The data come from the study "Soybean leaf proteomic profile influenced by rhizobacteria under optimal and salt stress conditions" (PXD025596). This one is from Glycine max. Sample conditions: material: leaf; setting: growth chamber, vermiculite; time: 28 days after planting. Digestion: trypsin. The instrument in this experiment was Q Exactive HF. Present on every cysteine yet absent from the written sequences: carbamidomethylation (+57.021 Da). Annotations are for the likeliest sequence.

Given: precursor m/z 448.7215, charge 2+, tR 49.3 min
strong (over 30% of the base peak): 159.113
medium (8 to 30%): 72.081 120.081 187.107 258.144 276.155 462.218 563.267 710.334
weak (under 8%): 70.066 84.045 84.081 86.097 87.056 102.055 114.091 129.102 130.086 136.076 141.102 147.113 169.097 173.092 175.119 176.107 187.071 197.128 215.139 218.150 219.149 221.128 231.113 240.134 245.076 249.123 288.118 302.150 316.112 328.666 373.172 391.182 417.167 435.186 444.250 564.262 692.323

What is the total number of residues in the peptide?
Residue count: 8.

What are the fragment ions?
147.113 = y1 +K | 276.155 = y2 +E | 391.182 = y3 +D | 462.218 = y4 +A | 563.267 = y5 +T | 710.334 = y6 +F | 187.107 = b2 +SV | 129.102 = y1-H2O | 130.086 = y1-NH3 | 258.144 = y2-H2O | 373.172 = y3-H2O | 692.323 = y6-H2O | 169.097 = b2-H2O | 159.113 = a2 | 173.092 = internal-TA | 187.071 = internal-AD | 221.128 = internal-FT-CO | 231.113 = internal-FT-H2O | 245.076 = internal-DE | 249.123 = internal-FT | 288.118 = internal-TAD | 316.112 = internal-ADE | 435.186 = internal-FTAD | 72.081 = immonium V | 84.045 = immonium E-H2O | 84.081 = immonium K-NH3 | 102.055 = immonium E | 120.081 = immonium F

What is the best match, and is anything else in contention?
SVFTADEK
Est. probability: 99%
Lower-ranked matches: none

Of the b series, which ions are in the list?
b2.